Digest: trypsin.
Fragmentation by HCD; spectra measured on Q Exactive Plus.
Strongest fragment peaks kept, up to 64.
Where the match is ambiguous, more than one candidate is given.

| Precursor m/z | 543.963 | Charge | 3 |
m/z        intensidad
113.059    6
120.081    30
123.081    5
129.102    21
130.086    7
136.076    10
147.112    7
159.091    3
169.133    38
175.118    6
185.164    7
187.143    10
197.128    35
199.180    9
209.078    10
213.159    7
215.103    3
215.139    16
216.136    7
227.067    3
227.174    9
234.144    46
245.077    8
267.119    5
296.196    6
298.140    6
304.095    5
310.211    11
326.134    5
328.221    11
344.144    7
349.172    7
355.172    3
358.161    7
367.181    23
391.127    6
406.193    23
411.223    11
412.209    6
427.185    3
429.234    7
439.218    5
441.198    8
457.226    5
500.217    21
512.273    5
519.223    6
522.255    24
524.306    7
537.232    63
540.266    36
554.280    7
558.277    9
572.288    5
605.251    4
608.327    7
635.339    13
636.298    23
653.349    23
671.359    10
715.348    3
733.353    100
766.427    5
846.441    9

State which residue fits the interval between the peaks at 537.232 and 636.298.
The residue mass of valine (V) is 99.068, which matches the gap of 99.066.

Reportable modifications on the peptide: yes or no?
None to report.

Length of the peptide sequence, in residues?
15 residues.

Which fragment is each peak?
m/z 147.112: y1 +K
m/z 234.144: y2 +S
m/z 349.172: y3 +D
m/z 406.193: y4 +G
m/z 537.232: y5 +M
m/z 636.298: y6 +V
m/z 733.353: y7 +P
m/z 367.181: y7++
m/z 846.441: y8 +L
m/z 245.077: b2 +ED
m/z 344.144: b3 +V
m/z 457.226: b4 +L
m/z 558.277: b5 +T
m/z 671.359: b6 +L
m/z 129.102: y1-H2O
m/z 130.086: y1-NH3
m/z 216.136: y2-H2O
m/z 519.223: y5-H2O
m/z 715.348: y7-H2O
m/z 227.067: b2-H2O
m/z 326.134: b3-H2O
m/z 439.218: b4-H2O
m/z 540.266: b5-H2O
m/z 653.349: b6-H2O
m/z 766.427: b7-H2O
m/z 429.234: a4
m/z 169.133: int PV-CO
m/z 185.164: int VL-CO
m/z 187.143: int LT-CO
m/z 197.128: int PV
m/z 199.180: int LL-CO
m/z 213.159: int VL
m/z 215.103: int DV
m/z 215.139: int LT
m/z 227.174: int LL
m/z 304.095: int MGD
m/z 310.211: int LPV
m/z 328.221: int LTL
m/z 391.127: int MGDS
m/z 500.217: int PVMGD

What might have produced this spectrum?
- EDVLTLLLPVMGDSK (prob. 0.99)

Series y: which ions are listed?
y1, y2, y3, y4, y5, y6, y7 and y8.

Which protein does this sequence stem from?
26S proteasome non-ATPase regulatory subunit 2 (Psmd2, Q8VDM4), residues 495 to 509.